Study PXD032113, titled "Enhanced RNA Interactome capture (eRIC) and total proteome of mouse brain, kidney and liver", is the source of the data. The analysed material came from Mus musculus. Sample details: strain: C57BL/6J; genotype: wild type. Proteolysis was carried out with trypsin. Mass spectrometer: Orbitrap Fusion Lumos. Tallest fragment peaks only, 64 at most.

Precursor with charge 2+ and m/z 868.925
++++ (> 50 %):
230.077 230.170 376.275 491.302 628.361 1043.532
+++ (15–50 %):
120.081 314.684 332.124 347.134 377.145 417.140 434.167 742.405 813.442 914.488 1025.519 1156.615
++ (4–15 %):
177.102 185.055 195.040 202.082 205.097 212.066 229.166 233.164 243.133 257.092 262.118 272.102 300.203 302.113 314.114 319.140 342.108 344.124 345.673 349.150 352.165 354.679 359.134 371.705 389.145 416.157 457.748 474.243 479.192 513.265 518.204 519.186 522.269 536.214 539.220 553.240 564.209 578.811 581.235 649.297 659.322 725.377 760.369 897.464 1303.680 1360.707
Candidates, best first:
1. DNFGFIETANHDK(+229.16) 99%
Mods: a TMT 6/10/11-plex tag on K13 | Chemical formula: C74[13C]4H114N19[15N]O25 | Calculated mass: 1735.8369 Da | Cleavages seen: 11 of 12 | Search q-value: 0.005 | Protein: Cold shock domain-containing protein E1 (Csde1, Q91W50) | Taxon: Mus musculus | Order not shown by the fragments: D1-N2
Peaks accounted for: 120.081 = F immonium | 177.102 = int FG-CO | 202.082 = a2 | 205.097 = int FG | 212.066 = b2-H2O | 230.077 = b2 | 230.170 = tag ion | 243.133 = int IE | 262.118 = int NF | 319.140 = int NFG | 349.150 = a3 | 352.165 = int FGF | 359.134 = b3-H2O | 376.275 = y1 | 377.145 = b3 | 416.157 = b4-H2O | 417.140 = b4-NH3 | 434.167 = b4 | 457.748 = y6++ | 491.302 = y2 | 513.265 = y7-H2O++ | 522.269 = y7++ | 553.240 = a5 | 564.209 = b5-NH3 | 578.811 = y8++ | 581.235 = b5 | 628.361 = y3 | 725.377 = y4-NH3 | 742.405 = y4 | 813.442 = y5 | 897.464 = y6-NH3 | 914.488 = y6 | 1025.519 = y7-H2O | 1043.532 = y7 | 1156.615 = y8 | 1303.680 = y9 | 1360.707 = y10